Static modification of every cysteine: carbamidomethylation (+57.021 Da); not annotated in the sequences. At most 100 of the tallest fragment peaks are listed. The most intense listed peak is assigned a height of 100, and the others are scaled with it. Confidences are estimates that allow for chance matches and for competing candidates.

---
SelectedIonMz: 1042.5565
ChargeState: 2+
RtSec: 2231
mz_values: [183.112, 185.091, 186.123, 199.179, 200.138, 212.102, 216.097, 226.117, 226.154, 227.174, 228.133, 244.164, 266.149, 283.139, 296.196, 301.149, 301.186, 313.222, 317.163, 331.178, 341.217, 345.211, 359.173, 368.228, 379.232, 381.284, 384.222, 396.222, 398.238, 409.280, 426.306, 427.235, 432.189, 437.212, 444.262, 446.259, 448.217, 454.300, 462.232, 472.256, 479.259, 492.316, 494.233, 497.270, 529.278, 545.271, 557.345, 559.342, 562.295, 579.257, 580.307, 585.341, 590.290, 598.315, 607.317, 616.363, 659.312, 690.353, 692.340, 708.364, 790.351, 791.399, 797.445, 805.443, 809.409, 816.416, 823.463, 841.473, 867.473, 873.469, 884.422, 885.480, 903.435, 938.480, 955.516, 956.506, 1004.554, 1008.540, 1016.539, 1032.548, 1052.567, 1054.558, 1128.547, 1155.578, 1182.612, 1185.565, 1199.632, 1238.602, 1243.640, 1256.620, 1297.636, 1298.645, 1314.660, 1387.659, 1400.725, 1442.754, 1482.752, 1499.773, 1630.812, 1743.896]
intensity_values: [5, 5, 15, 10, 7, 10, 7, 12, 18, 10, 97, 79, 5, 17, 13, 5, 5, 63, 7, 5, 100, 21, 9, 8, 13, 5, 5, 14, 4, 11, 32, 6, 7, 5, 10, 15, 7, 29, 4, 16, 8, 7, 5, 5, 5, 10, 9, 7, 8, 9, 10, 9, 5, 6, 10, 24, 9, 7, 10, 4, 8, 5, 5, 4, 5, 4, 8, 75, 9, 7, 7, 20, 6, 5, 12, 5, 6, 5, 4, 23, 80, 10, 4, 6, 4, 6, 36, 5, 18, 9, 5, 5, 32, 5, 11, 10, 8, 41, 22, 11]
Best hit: GGLILMGKDFPNPQGLTTPK
Assignment confidence: 99%
PTMs: none
Molecular formula: C94H154N24O27S
Mass error: -7.3 ppm
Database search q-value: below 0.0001
Source protein: Serine hydroxymethyltransferase (glyA, A5FEF4)
Organism: Flavobacterium johnsoniae
Precursor neutral mass: 2083.098 Da
Peak annotations:
244.164,y2
345.211,y3
446.259,y4
559.342,y5
616.363,y6
841.473,y8
955.516,y9
1052.567,y10
1199.632,y11
1314.660,y12
1442.754,y13
1499.773,y14
1630.812,y15
1743.896,y16
228.133,b3
341.217,b4
454.300,b5
585.341,b6
885.480,b9
1032.548,b10
1243.640,b12
226.154,y2-H2O
823.463,y8-H2O
938.480,y9-NH3
1182.612,y11-NH3
1297.636,y12-NH3
1482.752,y14-NH3
867.473,b9-H2O
200.138,a3
313.222,a4
426.306,a5
557.345,a6
1004.554,a10
186.123,int. GK
199.179,int. LI-CO
212.102,int. PN
226.117,int. PQ
227.174,int. LI
283.139,int. PQG
301.149,int. GKD
317.163,int. MGK
396.222,int. PQGL
432.189,int. MGKD
437.212,int. PNPQ
448.217,int. GKDF
494.233,int. PNPQG
497.270,int. PQGLT
598.315,int. PQGLTT
607.317,int. PNPQGL
1298.645,y12-NH3+i

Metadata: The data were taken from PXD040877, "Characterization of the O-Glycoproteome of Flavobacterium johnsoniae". Material from Flavobacterium johnsoniae UW101 was analysed. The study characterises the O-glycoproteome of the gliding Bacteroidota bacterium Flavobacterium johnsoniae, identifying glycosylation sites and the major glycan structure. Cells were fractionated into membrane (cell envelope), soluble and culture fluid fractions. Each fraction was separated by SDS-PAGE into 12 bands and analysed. The sample: strain: UW101; material: soluble fraction; extract: SDS-PAGE gel bands, trypsin digest. The peptides result from digestion with trypsin. Spectra were acquired on Orbitrap Fusion Lumos.